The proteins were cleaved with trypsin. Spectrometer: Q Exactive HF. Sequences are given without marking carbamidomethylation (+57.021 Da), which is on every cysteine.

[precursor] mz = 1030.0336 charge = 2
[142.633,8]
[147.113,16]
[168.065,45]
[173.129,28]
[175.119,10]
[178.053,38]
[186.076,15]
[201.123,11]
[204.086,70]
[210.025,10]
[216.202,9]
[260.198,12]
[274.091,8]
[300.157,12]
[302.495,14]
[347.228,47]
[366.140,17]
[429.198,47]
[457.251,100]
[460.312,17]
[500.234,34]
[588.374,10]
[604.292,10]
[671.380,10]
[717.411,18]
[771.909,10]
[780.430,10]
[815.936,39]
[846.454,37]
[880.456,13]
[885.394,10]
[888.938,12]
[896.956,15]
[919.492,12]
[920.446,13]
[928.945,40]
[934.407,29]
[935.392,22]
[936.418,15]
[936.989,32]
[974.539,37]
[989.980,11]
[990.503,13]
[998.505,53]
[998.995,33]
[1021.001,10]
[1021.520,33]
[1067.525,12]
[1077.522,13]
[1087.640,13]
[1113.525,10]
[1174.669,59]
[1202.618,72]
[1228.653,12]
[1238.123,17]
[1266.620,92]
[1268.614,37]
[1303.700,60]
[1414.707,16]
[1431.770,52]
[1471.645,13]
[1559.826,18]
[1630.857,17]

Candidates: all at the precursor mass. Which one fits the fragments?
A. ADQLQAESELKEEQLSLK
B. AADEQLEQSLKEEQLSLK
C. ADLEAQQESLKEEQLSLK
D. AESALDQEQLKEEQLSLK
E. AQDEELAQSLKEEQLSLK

C
For the b and y ions, the match counts are 11 for A, 12 for B, 21 for C, 9 for D and 11 for E.

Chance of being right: 99%
Explained peaks: y1+ (147.113) | internal SL-CO (173.129) | internal SL (201.123) | y2+ (260.198) | b3+ (300.157) | y3+ (347.228) | b4+ (429.198) | y4+ (460.312) | b5+ (500.234) | y5+ (588.374) | y6+ (717.411) | y13-NH3++ (771.909) | y14++ (815.936) | y7+ (846.454) | y15++ (880.456) | b8+ (885.394) | y16++ (936.989) | y8+ (974.539) | precursor-NH3++ (1021.520) | y9+ (1087.640) | y10+ (1174.669) | y11+ (1303.700) | y12+ (1431.770) | y13+ (1559.826) | y14+ (1630.857)